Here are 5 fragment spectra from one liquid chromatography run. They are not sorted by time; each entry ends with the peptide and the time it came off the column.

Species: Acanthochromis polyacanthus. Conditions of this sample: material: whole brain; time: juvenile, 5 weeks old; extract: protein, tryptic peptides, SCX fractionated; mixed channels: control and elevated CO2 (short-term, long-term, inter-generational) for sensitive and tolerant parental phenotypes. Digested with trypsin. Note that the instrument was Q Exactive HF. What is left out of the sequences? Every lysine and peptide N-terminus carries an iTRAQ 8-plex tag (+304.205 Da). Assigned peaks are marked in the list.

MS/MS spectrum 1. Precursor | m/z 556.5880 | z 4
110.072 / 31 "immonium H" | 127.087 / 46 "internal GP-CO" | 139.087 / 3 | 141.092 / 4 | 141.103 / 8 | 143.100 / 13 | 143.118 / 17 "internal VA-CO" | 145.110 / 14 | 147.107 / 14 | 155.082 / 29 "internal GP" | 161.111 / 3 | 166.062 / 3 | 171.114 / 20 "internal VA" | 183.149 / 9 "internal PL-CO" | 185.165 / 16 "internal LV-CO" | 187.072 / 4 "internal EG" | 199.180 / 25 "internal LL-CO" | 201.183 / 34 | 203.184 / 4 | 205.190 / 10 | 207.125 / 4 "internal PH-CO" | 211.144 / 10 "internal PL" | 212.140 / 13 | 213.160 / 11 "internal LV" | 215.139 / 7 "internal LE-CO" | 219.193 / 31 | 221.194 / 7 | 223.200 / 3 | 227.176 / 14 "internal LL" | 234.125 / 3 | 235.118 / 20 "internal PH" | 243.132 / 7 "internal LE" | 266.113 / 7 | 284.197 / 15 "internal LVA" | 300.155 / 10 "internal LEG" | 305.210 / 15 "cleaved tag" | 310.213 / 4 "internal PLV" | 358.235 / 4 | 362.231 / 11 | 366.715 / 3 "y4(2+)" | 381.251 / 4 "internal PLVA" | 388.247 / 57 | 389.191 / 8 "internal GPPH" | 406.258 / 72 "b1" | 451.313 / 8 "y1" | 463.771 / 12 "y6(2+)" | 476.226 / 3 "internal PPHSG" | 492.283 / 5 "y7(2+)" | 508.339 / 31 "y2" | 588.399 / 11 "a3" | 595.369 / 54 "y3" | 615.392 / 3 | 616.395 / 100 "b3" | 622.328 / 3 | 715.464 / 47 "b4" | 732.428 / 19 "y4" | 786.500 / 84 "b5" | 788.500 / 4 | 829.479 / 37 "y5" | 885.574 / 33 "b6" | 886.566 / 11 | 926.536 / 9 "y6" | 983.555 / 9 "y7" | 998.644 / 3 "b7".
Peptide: TPLVAVLLEGPPHSGK
Estimated confidence: confident
tR = 32.1 min

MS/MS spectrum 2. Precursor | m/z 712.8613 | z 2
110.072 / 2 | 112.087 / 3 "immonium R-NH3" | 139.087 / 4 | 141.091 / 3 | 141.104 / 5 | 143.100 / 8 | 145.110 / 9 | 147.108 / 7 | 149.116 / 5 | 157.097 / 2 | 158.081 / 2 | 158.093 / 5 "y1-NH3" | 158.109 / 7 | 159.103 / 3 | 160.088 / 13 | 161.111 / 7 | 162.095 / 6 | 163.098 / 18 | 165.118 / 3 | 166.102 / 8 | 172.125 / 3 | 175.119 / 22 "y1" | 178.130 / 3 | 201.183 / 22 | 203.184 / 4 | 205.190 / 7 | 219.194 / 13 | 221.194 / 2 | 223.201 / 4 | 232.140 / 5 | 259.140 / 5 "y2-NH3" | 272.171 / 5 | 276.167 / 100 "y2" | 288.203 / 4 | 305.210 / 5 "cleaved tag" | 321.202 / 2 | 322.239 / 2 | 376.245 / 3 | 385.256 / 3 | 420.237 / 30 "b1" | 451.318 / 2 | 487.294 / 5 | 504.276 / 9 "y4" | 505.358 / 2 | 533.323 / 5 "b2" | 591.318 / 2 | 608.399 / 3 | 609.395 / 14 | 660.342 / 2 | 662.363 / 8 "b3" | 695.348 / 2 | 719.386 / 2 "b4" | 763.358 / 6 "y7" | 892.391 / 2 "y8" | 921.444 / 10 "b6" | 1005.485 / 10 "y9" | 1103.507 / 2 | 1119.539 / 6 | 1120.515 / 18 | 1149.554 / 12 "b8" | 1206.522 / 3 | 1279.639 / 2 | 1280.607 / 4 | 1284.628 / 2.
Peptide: DLEGSDIDTR
Estimated confidence: confident
tR = 16.2 min

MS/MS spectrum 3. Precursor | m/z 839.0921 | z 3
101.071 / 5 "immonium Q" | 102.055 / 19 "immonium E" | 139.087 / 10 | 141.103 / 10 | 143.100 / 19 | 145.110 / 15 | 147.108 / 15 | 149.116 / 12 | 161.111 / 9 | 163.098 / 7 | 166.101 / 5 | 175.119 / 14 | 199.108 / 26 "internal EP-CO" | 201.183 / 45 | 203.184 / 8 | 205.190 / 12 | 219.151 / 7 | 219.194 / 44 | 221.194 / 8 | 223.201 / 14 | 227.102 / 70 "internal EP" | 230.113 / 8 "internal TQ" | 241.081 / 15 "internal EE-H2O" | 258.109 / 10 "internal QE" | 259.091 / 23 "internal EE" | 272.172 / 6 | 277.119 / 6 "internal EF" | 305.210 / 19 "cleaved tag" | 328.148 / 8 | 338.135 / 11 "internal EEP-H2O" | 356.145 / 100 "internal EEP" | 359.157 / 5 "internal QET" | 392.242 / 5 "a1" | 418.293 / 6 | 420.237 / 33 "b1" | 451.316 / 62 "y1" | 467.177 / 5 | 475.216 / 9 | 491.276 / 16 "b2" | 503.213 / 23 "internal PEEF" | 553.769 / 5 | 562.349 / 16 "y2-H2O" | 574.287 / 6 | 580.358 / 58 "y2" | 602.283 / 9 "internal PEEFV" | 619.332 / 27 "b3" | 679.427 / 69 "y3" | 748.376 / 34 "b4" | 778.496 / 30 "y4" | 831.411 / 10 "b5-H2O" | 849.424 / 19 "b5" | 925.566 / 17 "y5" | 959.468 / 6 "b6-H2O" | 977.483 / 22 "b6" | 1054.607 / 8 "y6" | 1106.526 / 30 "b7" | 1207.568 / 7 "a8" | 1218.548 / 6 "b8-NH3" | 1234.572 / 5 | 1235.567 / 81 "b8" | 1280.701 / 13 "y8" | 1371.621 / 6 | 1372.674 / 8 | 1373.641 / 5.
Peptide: DAQETQEEPEEFVVEK
Estimated confidence: confident
tR = 24.4 min

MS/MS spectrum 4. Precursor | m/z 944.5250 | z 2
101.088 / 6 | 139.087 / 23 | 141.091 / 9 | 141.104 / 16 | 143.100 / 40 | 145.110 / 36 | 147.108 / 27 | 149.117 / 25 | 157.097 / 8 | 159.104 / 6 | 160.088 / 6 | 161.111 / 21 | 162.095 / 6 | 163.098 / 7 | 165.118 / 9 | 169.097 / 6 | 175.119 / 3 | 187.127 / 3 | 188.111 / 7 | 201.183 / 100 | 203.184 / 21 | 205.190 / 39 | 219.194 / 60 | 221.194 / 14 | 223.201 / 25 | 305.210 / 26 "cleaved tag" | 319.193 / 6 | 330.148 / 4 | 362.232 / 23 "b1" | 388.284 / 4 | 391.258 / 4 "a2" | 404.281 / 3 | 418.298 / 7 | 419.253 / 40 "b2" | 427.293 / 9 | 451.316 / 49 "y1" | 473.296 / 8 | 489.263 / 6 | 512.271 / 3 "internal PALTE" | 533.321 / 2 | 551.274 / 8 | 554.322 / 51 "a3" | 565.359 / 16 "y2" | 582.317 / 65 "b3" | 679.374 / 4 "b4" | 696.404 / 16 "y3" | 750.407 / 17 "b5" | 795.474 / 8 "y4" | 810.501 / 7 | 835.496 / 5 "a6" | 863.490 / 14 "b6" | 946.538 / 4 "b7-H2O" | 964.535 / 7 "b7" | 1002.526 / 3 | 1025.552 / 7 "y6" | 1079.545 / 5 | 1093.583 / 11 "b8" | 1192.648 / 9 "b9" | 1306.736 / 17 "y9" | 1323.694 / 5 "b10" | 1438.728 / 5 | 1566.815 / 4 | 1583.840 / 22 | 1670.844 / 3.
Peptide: GGYPALTEVMNK
Estimated confidence: confident
tR = 27.0 min

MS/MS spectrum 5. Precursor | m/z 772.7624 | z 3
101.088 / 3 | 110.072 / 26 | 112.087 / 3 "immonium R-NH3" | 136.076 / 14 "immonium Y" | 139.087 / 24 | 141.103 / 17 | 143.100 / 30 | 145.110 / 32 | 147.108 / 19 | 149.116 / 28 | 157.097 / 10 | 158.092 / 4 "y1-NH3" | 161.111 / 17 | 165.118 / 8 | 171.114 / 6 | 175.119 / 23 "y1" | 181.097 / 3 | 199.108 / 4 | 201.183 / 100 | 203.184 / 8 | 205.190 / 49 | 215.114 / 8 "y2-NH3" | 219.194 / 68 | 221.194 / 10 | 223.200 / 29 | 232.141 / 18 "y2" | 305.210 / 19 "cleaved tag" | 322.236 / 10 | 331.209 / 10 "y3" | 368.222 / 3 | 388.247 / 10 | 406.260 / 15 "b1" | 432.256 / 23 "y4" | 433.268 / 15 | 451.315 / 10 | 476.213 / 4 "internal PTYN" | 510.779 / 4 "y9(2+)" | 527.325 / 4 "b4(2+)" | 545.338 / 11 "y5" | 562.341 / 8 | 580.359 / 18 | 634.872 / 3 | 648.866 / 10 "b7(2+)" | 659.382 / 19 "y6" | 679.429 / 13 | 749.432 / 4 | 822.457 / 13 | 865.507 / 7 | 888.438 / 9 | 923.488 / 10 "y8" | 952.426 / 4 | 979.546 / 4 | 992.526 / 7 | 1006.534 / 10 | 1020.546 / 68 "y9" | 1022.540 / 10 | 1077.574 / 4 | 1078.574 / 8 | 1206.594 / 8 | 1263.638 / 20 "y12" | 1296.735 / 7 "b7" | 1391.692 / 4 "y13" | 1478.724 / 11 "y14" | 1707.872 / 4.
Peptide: TKSQGGEPTYNITVGR
Estimated confidence: confident
tR = 16.4 min